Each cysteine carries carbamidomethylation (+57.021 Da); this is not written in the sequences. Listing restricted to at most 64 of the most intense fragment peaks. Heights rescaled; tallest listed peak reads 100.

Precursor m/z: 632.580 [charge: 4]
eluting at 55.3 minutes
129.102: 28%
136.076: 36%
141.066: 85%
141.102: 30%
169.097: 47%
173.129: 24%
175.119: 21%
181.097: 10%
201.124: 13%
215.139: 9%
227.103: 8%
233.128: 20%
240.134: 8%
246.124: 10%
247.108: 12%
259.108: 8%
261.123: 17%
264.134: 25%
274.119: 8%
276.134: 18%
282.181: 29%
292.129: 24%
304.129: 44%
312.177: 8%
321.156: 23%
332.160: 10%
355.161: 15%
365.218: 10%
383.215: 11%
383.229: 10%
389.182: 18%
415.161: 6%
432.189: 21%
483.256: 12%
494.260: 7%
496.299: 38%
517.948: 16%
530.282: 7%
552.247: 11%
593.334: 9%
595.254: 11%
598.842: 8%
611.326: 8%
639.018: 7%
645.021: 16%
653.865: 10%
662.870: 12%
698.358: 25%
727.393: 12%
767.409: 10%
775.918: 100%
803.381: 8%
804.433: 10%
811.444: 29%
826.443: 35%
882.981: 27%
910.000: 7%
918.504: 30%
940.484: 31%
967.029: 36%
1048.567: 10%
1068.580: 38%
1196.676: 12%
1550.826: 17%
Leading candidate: (carb)-PYQYPALTPEQKKELSDIAHR
Estimated confidence: 0.99
Calculated monoisotopic mass: 2526.2867 Da; Matched intensity: 85%; Order not fixed by the main ion series: none
Annotation: 775.918 (y13^2+), 141.066 (b1), 169.097 (int(PA)), 304.129 (b2), 1068.580 (y9), 496.299 (y4), 967.029 (y17^2+), 136.076 (imm(Y)), 826.443 (y14^2+), 940.484 (y8), 141.102 (int(PA-CO)), 918.504 (y16^2+), 282.181 (int(PAL)), 811.444 (y7), 882.981 (y15^2+), 698.358 (y6), 264.134 (int(YQ-CO)), 292.129 (int(YQ)), 173.129 (int(LS-CO)), 432.189 (b3), 175.119 (y1), 233.128 (int(YP-CO)), 389.182 (int(QYP)), 276.134 (a2), 1550.826 (y13), 261.123 (int(YP)), 645.021 (y17^3+), 355.161 (int(PEQ)), 201.124 (int(LS)), 727.393 (y12^2+), 662.870 (y11^2+), 483.256 (int(PEQK)), 1196.676 (y10), 383.215 (y3), 552.247 (int(YQYP)), 595.254 (b4), 332.160 (int(YPA)), 653.865 (y11-H2O^2+), 383.229 (int(PALT)), 1048.567 (y18^2+), 767.409 (y13-NH3^2+), 215.139 (int(LT)), 611.326 (y5), 227.103 (int(PE)), 598.842 (y10^2+), 312.177 (y2), 415.161 (b3-NH3)

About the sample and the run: Source species: Homo sapiens. Sample conditions: clinical group: histologically normal; time: fetal; material: ovary; extract: basic reversed-phase peptide fractionation; method: basic reversed-phase fractionation, LTQ Orbitrap Elite; fraction: 10. Protease: trypsin. Dissociation method: HCD.